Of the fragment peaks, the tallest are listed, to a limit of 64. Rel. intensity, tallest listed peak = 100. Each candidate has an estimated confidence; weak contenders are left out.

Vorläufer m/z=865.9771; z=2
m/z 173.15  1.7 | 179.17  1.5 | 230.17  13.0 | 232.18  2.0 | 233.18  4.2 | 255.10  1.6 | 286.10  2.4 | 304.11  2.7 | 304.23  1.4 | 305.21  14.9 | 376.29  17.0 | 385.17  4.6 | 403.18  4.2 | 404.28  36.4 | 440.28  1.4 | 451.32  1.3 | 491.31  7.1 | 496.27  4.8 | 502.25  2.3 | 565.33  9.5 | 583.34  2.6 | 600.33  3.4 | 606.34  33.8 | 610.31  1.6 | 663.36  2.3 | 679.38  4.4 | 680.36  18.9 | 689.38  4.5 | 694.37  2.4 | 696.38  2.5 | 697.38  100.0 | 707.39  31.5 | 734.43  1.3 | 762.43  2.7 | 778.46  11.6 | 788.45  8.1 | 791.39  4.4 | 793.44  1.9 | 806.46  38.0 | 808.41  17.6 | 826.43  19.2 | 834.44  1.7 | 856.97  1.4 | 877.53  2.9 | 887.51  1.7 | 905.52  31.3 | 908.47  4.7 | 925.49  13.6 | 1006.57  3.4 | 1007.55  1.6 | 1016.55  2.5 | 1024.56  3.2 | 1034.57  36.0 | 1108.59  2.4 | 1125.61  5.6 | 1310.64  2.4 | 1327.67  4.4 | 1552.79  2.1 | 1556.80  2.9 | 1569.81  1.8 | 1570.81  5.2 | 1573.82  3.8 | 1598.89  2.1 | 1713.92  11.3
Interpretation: [TMTpro]-VSDSIK[Succinyl]DMK[TMTpro]
Estimated confidence: high, 90%
Close rivals: nothing close
Theoretical neutral mass: 1729.9417 Da; Matched intensity: 64%; Bond coverage: 6 of 8; Protein: Cordon-bleu protein-like 1 (Cobll1, Q3UMF0); Location: 583-591; Measured neutral mass: 1729.940 Da; Order taken from the database: S4-I5, D7-M8
Fragment ions:
m/z 173.15  1.7 <unassigned> | 179.17  1.5 <unassigned> | 230.17  13.0 <unassigned> | 232.18  2.0 <unassigned> | 233.18  4.2 <unassigned> | 255.10  1.6 <unassigned> | 286.10  2.4 <unassigned> | 304.11  2.7 <unassigned> | 304.23  1.4 <unassigned> | 305.21  14.9 <intact tag> | 376.29  17.0 <a1> | 385.17  4.6 <unassigned> | 403.18  4.2 <internal SDSI> | 404.28  36.4 <b1> | 440.28  1.4 <unassigned> | 451.32  1.3 <y1> | 491.31  7.1 <b2> | 496.27  4.8 <unassigned> | 502.25  2.3 <unassigned> | 565.33  9.5 <y2-NH3> | 583.34  2.6 <unassigned> | 600.33  3.4 <unassigned> | 606.34  33.8 <b3> | 610.31  1.6 <unassigned> | 663.36  2.3 <unassigned> | 679.38  4.4 <y3-H2O> | 680.36  18.9 <y3-NH3> | 689.38  4.5 <unassigned> | 694.37  2.4 <unassigned> | 696.38  2.5 <unassigned> | 697.38  100.0 <y3> | 707.39  31.5 <unassigned> | 734.43  1.3 <unassigned> | 762.43  2.7 <unassigned> | 778.46  11.6 <a5> | 788.45  8.1 <b5-H2O> | 791.39  4.4 <unassigned> | 793.44  1.9 <unassigned> | 806.46  38.0 <b5> | 808.41  17.6 <unassigned> | 826.43  19.2 <unassigned> | 834.44  1.7 <unassigned> | 856.97  1.4 <parent-H2O^2> | 877.53  2.9 <unassigned> | 887.51  1.7 <unassigned> | 905.52  31.3 <unassigned> | 908.47  4.7 <y4-NH3> | 925.49  13.6 <y4> | 1006.57  3.4 <a6> | 1007.55  1.6 <unassigned> | 1016.55  2.5 <b6-H2O> | 1024.56  3.2 <unassigned> | 1034.57  36.0 <b6> | 1108.59  2.4 <y6-NH3> | 1125.61  5.6 <y6> | 1310.64  2.4 <y8-NH3> | 1327.67  4.4 <y8> | 1552.79  2.1 <unassigned> | 1556.80  2.9 <unassigned> | 1569.81  1.8 <unassigned> | 1570.81  5.2 <unassigned> | 1573.82  3.8 <unassigned> | 1598.89  2.1 <unassigned> | 1713.92  11.3 <unassigned>

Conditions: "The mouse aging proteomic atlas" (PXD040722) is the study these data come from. This one is from Mus musculus. Digested with trypsin. Tandem mass spectra were obtained on Orbitrap Fusion Lumos.